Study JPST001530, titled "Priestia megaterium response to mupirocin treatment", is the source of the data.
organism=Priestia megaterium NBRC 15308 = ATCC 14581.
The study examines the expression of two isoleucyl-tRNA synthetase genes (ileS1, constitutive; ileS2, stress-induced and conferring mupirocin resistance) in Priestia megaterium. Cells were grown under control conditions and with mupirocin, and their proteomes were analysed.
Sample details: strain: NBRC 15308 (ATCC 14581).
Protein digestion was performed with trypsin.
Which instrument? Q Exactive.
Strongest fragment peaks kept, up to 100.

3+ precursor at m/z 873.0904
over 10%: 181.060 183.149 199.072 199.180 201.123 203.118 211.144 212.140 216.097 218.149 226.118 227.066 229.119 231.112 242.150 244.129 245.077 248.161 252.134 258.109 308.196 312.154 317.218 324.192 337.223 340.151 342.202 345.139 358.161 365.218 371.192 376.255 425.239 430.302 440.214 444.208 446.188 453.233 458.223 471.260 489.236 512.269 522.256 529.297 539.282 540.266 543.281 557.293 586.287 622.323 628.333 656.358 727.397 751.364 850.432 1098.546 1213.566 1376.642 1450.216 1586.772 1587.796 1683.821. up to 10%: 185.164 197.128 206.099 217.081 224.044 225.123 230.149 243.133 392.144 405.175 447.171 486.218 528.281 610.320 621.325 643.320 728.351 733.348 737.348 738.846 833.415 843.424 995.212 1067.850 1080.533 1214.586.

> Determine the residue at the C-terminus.
Lysine, written K.

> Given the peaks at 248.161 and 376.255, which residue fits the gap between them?
The observed gap, 128.094, agrees with the residue mass of lysine (K), 128.095.

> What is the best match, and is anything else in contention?
EDILQFMGPPLYDTFVEMDKTK [almost certain, 99%]

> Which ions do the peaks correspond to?
248.161 y(2)+
376.255 y(3)+
622.323 y(5)+
751.364 y(6)+
850.432 y(7)+
1098.546 y(9)+
1213.566 y(10)+
1376.642 y(11)+
1586.772 y(13)+
1683.821 y(14)+
245.077 b(2)+
358.161 b(3)+
230.149 y(2)-H2O+
733.348 y(6)-H2O+
833.415 y(7)-NH3+
1080.533 y(9)-H2O+
227.066 b(2)-H2O+
340.151 b(3)-H2O+
453.233 b(4)-H2O+
728.351 b(6)-H2O+
217.081 a(2)+
252.134 GPP internal
308.196 PPL internal
342.202 DIL internal
365.218 GPPL internal
471.260 PPLY internal
489.236 PLYD internal
586.287 PPLYD internal
737.348 PLYDTF internal